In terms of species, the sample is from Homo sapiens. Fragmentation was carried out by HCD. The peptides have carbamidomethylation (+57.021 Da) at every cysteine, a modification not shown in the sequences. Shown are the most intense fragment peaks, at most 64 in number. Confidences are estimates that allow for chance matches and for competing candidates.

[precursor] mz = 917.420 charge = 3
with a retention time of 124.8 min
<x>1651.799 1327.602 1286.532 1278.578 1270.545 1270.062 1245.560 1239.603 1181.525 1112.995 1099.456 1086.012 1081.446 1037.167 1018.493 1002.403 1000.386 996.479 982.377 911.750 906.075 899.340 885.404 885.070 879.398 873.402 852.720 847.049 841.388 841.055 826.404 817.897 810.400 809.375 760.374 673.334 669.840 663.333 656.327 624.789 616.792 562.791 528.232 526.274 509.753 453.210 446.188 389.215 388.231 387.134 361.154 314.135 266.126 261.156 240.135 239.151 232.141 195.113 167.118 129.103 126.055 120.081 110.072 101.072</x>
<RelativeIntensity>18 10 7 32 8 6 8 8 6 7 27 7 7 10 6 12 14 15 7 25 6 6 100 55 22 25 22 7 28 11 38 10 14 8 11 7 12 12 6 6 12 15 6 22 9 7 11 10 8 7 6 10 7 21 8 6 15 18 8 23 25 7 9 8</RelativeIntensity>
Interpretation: PPPCESACTVPTDVDKWFHHQKN [99%]
Modified residues: only the fixed ones
Molecular formula: C120H176N34O37S2
Protein match: Inorganic pyrophosphatase (PPA1, Q15181)
Taxon: Homo sapiens
Measured neutral mass: 2749.238 Da
Order not shown by the fragments: P3-C8, P11-D13, K22-N23
Fragment matches:
y2 261.156
y3 389.215
y4 526.274
y5 663.333
y6 810.400
y7 996.479
y8²⁺ 562.791
y9 1239.603
y10²⁺ 669.840
y13 1651.799
y13²⁺ 826.404
y21²⁺ 1278.578
y21³⁺ 852.720
y22³⁺ 885.070
b2 195.113
b8 899.340
b9 1000.386
b10 1099.456
b19²⁺ 1112.995
b20²⁺ 1181.525
b21²⁺ 1245.560
y13-NH3²⁺ 817.897
y21-NH3²⁺ 1270.062
b9-H2O 982.377
b10-H2O 1081.446
a2 167.118
precursor-NH3³⁺ 911.750
internal HQ 266.126
internal PTD 314.135
internal CTV 361.154
internal PCE 387.134
internal PTDVD 528.232
internal PTDVDK 656.327
Imm-Q 101.072
Imm-H 110.072
Imm-F 120.081
y22³⁺ 13C 885.404